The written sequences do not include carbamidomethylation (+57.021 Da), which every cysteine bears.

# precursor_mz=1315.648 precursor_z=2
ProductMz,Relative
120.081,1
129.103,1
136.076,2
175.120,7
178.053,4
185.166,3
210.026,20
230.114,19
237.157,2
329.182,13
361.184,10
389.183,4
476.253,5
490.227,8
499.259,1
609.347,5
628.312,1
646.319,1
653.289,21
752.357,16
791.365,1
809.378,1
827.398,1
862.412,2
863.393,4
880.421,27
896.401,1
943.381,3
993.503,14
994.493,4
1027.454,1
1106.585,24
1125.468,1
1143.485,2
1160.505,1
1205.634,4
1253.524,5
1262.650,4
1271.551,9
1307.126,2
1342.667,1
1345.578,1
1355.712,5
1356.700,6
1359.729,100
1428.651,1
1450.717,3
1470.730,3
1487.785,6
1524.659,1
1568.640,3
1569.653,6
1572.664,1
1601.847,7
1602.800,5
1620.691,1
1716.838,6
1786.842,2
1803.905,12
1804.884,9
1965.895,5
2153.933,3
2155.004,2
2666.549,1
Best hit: TQVFSTYSDNQPGVLIQVYEGER (prob. 0.90)
Mods: none
Cleavages seen: 17 of 22
Taxon: Acanthamoeba castellanii
Assigned peaks: Imm-F 120.081 | Imm-Y 136.076 | y1 175.120 | b2 230.114 | b3 329.182 | y3 361.184 | b4 476.253 | y4 490.227 | b6-18 646.319 | y5 653.289 | y6 752.357 | b7-18 809.378 | b7 827.398 | y7-18 862.412 | y7-17 863.393 | y7 880.421 | b8-18 896.401 | y8 993.503 | y9 1106.585 | b10-18 1125.468 | b10 1143.485 | y10 1205.634 | b11-18 1253.524 | b11 1271.551 | prec-17^2+ 1307.126 | y12 1359.729 | y13 1487.785 | y14 1601.847 | y15 1716.838 | y16-17 1786.842 | y16 1803.905 | y19 2155.004

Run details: This one is from Acanthamoeba castellanii str. Neff. Sample details: strain: Neff; material: purified mature cyst walls. Proteins were digested with trypsin.